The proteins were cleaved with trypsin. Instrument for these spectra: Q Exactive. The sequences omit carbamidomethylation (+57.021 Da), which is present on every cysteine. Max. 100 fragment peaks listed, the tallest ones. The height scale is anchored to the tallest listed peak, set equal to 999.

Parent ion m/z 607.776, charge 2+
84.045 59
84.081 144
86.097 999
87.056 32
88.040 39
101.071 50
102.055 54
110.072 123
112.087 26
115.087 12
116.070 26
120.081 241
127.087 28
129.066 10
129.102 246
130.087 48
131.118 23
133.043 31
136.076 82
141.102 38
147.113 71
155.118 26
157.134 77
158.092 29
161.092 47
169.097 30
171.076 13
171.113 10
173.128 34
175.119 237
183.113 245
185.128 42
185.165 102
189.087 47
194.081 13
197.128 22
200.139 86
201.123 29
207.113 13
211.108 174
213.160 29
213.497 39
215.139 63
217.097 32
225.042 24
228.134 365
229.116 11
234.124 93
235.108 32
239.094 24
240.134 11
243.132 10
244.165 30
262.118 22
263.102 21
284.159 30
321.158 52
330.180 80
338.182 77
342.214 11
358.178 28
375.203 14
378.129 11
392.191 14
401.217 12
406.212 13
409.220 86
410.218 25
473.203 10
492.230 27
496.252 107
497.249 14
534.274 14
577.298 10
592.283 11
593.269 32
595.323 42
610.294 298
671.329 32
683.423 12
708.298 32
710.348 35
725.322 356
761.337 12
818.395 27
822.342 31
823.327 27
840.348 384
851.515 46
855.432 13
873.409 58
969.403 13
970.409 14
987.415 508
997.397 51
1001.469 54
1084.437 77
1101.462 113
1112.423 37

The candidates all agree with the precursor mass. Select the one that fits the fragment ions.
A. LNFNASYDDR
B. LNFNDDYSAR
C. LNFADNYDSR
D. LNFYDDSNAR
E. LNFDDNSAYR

E - LNFDDNSAYR.

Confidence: 99%
Fragment ions:
175.119: y1
338.182: y2
409.220: y3
496.252: y4
610.294: y5
725.322: y6
840.348: y7
987.415: y8
1101.462: y9
228.134: b2
375.203: b3
158.092: y1-NH3
321.158: y2-NH3
392.191: y3-NH3
592.283: y5-H2O
593.269: y5-NH3
708.298: y6-NH3
822.342: y7-H2O
823.327: y7-NH3
969.403: y8-H2O
1084.437: y9-NH3
211.108: b2-NH3
358.178: b3-NH3
473.203: b4-NH3
200.139: a2
207.113: int AY-CO
234.124: int NF-CO
235.108: int AY
262.118: int NF
263.102: int FD
378.129: int FDD
86.097: immonium L/I
87.056: immonium N
88.040: immonium D
112.087: immonium R-NH3
120.081: immonium F
136.076: immonium Y
970.409: y8-H2O 13C